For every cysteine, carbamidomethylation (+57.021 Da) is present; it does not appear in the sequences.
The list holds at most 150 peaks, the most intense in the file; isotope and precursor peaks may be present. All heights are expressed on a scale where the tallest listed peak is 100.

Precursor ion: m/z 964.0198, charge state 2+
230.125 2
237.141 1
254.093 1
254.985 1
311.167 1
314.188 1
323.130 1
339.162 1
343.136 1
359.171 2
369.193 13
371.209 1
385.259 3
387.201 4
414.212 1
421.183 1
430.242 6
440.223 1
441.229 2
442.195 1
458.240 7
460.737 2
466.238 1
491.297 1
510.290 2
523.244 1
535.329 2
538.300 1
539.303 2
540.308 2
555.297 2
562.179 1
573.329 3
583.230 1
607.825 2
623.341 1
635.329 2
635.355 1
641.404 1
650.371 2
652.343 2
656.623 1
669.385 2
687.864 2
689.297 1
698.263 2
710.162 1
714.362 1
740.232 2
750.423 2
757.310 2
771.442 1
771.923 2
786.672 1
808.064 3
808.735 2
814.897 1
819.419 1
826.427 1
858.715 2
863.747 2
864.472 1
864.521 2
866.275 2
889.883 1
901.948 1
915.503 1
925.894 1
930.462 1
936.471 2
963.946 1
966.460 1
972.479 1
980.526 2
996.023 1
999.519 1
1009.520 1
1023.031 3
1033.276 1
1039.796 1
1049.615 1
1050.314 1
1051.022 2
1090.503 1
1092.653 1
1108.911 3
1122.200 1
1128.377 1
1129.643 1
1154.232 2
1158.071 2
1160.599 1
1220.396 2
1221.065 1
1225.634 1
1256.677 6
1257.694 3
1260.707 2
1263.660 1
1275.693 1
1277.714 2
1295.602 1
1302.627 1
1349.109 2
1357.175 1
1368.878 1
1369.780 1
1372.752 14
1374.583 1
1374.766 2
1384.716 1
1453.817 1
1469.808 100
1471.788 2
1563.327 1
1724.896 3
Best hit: VTWAPPPSIDLTN(+0.98)FLVR [about even]
Neutral mass: 1926.025 Da
Fragment assignments: y_6 750.42, y_11 1275.69, y_12 1372.75, y_13 1469.81, b_3 387.20, b_4 458.24, b_5 555.30, b_6 652.34, b_3-H2O 369.19, b_4-H2O 440.22, int(TWA) 359.17, int(PPSIDL) 623.34

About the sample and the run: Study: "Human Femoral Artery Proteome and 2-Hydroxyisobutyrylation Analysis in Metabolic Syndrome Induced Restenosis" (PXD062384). The sample originates from Homo sapiens. Protein cleavage by trypsin. The data come from timsTOF Pro. The software merged each recognised isotope cluster into one peak at charge 1.